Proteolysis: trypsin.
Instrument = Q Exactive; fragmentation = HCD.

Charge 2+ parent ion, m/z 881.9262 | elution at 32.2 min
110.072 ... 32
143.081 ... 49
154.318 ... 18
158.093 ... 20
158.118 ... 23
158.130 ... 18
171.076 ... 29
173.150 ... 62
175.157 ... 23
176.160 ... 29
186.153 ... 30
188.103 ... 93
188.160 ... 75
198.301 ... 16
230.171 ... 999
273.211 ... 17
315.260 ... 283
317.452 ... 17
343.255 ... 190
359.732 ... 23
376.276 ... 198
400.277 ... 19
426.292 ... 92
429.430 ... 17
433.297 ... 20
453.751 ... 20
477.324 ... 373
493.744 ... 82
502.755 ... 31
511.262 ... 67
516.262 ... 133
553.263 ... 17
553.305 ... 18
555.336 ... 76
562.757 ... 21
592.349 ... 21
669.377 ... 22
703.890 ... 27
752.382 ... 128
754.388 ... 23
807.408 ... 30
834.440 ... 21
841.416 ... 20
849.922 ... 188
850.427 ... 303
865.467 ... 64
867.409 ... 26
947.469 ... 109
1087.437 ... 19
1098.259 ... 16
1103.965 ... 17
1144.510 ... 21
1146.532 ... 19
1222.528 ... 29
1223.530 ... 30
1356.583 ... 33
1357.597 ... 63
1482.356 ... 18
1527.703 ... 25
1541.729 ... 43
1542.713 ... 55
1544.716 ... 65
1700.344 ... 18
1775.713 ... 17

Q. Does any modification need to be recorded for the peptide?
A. Affirmative: a TMT 6/10/11-plex tag on the N-terminus, oxidation on M2, carbamidomethylation on C7 and a TMT 6/10/11-plex tag on K10.

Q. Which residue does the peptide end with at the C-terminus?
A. K, that is, lysine.

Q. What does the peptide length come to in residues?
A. A total of 10 residues.

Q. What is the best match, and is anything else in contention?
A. [TMT6plex]-IM[Oxidation]ENYDC[Carbamidomethyl]DTK[TMT6plex]
Confidence: firm, 99%

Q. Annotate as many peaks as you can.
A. 376.28 (y1+ +K[TMT6plex]), 477.32 (y2+ +T), 592.35 (y3+ +D), 752.38 (y4+ +C[Carbamidomethyl]), 867.41 (y5+ +D), 1144.51 (y7+ +NY), 343.26 (b1+ +[TMT6plex]-I), 426.29 (b2-CH4SO+), 555.34 (b3-CH4SO+), 669.38 (b4-CH4SO+), 947.47 (b6-CH4SO+), 1222.53 (b8-CH4SO+), 315.26 (a1+), 849.92 (precursor-CH4SO++), 230.17 (tag ion), 850.43 (precursor-CH4SO++ 13C), 1223.53 (b8-CH4SO+ 13C)